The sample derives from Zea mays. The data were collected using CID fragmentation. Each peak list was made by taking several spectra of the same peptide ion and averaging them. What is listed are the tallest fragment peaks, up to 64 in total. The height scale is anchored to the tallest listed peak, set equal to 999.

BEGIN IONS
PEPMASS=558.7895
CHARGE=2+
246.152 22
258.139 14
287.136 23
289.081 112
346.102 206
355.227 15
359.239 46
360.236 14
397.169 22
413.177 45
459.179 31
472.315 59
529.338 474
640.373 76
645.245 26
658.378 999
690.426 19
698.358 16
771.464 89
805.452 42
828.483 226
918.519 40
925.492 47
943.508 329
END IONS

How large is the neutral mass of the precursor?
M = (m/z − 1.00728) × 2 = 1115.564 Da.

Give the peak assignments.
658.38 y6
529.34 y5
943.51 y9
828.48 y8
346.10 b3
289.08 b2
771.46 y7
640.37 y6-H2O
472.32 y4
925.49 y9-H2O
359.24 y3
459.18 b4
645.25 b6
246.15 y2
355.23 internal GLLA
360.24 y3 isotope

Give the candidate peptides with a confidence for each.
[Acetyl]-MDGIEGLLAR
Estimated confidence: 0.99

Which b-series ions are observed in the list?
b2, b3, b4 and b6.